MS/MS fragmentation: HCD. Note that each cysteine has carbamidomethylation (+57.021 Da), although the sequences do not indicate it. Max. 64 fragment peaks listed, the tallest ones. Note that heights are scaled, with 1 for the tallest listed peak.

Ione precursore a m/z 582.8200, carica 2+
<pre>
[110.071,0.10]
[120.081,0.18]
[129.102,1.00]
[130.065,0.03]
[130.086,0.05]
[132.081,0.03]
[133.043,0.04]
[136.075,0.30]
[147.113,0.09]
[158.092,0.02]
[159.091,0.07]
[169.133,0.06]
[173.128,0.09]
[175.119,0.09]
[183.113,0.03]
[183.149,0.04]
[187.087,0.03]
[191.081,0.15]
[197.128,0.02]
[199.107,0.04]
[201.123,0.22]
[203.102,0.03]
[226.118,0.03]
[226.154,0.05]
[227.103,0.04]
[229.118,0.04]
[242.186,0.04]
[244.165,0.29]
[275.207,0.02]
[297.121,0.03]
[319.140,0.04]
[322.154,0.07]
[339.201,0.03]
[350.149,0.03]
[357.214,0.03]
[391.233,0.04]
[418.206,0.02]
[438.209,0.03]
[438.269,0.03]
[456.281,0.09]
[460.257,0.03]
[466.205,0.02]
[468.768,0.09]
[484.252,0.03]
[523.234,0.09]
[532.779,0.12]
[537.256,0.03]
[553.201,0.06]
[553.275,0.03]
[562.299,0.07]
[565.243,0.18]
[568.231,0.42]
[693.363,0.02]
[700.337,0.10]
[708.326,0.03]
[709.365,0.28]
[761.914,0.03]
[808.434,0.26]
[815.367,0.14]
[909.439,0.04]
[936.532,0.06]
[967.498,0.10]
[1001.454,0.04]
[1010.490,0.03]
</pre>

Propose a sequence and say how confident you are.
- DLKVFGNFPK: high, 90%

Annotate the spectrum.
imm(F) at 120.081; y(1)-H2O at 129.102; y(1)-NH3 at 130.086; y(1) at 147.113; a(2) at 201.123; y(2)-H2O at 226.154; b(2) at 229.118; y(2) at 244.165; internal-FGN at 319.140; b(3)-H2O at 339.201; b(3) at 357.214; y(3) at 391.233; internal-VFGN at 418.206; b(4)-H2O at 438.269; b(4) at 456.281; y(8)-NH3++ at 460.257; internal-FGNF at 466.205; y(8)++ at 468.768; y(5) at 562.299; y(6) at 709.365; y(7) at 808.434; y(8) at 936.532